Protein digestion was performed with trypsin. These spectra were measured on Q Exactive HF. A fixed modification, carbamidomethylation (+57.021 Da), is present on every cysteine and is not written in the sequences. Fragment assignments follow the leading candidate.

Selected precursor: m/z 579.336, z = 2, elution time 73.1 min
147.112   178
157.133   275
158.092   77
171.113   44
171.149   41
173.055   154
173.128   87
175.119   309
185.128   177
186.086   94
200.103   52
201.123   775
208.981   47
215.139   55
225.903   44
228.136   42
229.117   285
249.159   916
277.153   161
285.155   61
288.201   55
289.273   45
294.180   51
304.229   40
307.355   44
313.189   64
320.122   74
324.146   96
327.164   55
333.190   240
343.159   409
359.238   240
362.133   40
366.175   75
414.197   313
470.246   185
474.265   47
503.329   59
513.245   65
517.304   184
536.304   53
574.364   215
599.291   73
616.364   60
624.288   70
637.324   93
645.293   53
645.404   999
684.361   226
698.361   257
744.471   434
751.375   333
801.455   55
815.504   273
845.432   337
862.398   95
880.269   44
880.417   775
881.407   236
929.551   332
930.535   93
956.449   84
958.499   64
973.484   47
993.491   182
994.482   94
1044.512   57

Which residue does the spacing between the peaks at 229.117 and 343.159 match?
The distance between the peaks is 114.042, which fits the residue mass of asparagine (N), 114.043.

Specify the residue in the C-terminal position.
Lysine (K)

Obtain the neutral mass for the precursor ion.
Neutral mass: 1156.657 Da; formula: (m/z − 1.00728) × 2.

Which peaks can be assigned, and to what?
ion	m/z
y1	147.112
y4	503.329
y5	574.364
y6	645.404
y7	744.471
y8	815.504
y9	929.551
b2	229.117
b3	343.159
b4	414.197
b7-H2O	637.324
a2	201.123
internal-NAV	285.155

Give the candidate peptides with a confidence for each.
DINAVAASLRK
Conf.: 0.99